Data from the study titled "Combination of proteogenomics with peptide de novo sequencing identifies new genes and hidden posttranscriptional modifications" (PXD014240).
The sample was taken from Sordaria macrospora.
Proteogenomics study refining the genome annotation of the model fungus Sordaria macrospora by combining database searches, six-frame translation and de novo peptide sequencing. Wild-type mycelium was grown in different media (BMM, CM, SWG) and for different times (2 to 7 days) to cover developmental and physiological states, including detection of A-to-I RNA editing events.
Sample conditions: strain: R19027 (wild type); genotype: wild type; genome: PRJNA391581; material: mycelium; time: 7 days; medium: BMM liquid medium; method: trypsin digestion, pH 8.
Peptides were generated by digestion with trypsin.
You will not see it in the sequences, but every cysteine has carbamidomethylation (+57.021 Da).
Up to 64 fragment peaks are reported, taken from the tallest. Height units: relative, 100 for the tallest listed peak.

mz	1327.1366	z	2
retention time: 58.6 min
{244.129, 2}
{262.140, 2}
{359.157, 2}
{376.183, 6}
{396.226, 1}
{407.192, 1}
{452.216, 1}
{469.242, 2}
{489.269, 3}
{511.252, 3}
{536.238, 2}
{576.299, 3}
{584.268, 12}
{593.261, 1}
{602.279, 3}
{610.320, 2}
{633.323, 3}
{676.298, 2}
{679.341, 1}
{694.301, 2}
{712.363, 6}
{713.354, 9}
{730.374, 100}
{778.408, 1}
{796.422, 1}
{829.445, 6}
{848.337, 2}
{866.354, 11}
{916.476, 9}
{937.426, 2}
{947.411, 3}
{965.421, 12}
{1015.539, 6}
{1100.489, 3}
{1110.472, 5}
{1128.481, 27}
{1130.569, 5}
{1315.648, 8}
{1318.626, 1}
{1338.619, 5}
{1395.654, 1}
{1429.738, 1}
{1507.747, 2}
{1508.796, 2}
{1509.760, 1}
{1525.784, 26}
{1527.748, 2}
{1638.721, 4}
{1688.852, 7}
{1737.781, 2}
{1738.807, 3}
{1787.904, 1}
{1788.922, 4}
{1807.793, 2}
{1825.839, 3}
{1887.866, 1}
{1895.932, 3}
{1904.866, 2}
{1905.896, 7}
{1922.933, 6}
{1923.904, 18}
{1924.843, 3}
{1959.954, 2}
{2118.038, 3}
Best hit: KDYEGTGDVYPLGQDVSVPGSLNDK [very high]
Modified residues: none | Elemental formula: C115H177N29O43 | Precursor error: +1.2 ppm | Bond coverage: 20 of 24 | Measured neutral mass: 2652.259 Da | Order not fixed by the main ion series: K1-D2, G7-D8, P11-L12, D24-K25
Peak annotations: {"244.13": "b2", "262.14": "y2", "359.16": "y3-NH3", "376.18": "y3", "396.23": "internal-PLGQ", "407.19": "b3", "469.24": "internal-PGSLN", "489.27": "y4", "511.25": "internal-PLGQD", "536.24": "b4", "576.30": "y5", "584.27": "internal-PGSLND", "593.26": "b5", "610.32": "internal-PLGQDV", "633.32": "y6", "676.30": "b6-H2O", "694.30": "b6", "712.36": "y7-H2O", "713.35": "y7-NH3", "730.37": "y7", "829.45": "y8", "848.34": "b8-H2O", "866.35": "b8", "916.48": "y9", "937.43": "a9", "947.41": "b9-H2O", "965.42": "b9", "1015.54": "y10", "1100.49": "a10", "1110.47": "b10-H2O", "1128.48": "b10", "1130.57": "y11", "1315.65": "y13", "1318.63": "parent-NH3 2+", "1338.62": "b12", "1395.65": "b13", "1525.78": "y15", "1638.72": "b15", "1688.85": "y16", "1737.78": "b16", "1787.90": "y17", "1807.79": "b17-NH3", "1905.90": "b18-H2O", "1923.90": "b18", "1959.95": "y19", "2118.04": "y21"}